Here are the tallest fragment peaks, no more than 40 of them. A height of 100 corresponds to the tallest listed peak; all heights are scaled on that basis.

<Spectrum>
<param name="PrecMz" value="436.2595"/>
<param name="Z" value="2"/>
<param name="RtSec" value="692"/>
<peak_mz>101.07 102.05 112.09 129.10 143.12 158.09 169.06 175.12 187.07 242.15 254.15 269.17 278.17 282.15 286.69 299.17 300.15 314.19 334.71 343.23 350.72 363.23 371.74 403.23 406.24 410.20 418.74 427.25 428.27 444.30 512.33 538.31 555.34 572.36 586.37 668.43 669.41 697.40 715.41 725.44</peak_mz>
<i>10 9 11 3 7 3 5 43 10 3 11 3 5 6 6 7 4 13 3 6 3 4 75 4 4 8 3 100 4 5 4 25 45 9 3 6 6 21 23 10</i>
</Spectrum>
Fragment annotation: 101.07 -> immonium Q | 102.05 -> a(1) | 112.09 -> immonium R-NH3 | 158.09 -> y(1)-NH3 | 169.06 -> b(2)-H2O | 175.12 -> y(1) | 187.07 -> b(2) | 242.15 -> IQ internal | 278.17 -> y(4)-NH3^2 | 282.15 -> b(3)-H2O | 286.69 -> y(4)^2 | 299.17 -> GIQ internal | 300.15 -> b(3) | 314.19 -> y(2)-NH3 | 334.71 -> y(5)-NH3^2 | 343.23 -> y(5)^2 | 363.23 -> y(6)-NH3^2 | 371.74 -> y(6)^2 | 410.20 -> b(4)-H2O | 427.25 -> precursor-H2O^2 | 444.30 -> y(3) | 555.34 -> y(4)-NH3 | 572.36 -> y(4) | 668.43 -> y(5)-NH3 | 669.41 -> a(6) | 697.40 -> b(6) | 725.44 -> y(6)-NH3
Putative peptide: EGIQLRR 99%
Modifications: none
Formula: C36H66N14O11
Mass error: +1.0 ppm
Share of listed intensity explained: 82%
Bond coverage: 5 of 6
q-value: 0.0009
Protein: Sulfatase (Amuc_0451, B2UNH7)
Protein positions: 83-89

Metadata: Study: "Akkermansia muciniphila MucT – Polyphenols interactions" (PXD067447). This sample is of Akkermansia muciniphila ATCC BAA-835 origin. Sample details: strain: MucT (ATCC BAA-835); material: cells; medium: basal medium; treatment: vehicle control; time: 12 h. Protein cleavage by trypsin. Acquisition details: instrument Orbitrap Exploris 480, fragmentation HCD.